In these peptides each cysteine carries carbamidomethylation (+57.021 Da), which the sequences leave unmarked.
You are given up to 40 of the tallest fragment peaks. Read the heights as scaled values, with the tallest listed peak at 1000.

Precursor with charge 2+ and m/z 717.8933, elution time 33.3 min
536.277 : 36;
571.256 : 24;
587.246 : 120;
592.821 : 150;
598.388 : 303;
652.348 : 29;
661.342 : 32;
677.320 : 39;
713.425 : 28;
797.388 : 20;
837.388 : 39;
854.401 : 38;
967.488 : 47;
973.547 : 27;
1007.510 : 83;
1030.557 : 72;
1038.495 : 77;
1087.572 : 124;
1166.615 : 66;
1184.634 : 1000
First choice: LHPGGP(ox)FDPLGLAK (confidence 70%)
Neutral mass: 1433.772 Da
Fragment matches: y6 = 598.388, y7 = 713.425, y9 = 973.547, y10 = 1030.557, y11 = 1087.572, y12 = 1184.634, y12 2+ = 592.821, y13 2+ = 661.342, b8 = 837.388, y12-H2O = 1166.615, y13-H2O 2+ = 652.348, internal PGGP(ox)FD = 587.246

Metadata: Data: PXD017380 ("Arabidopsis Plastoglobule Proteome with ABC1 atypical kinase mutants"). This one is from Arabidopsis thaliana. Sample conditions: strain: Col-0; time: 2.5 weeks growth; medium: soil, 16 hour photoperiod. Peptides were generated by digestion with trypsin. The data come from Q Exactive.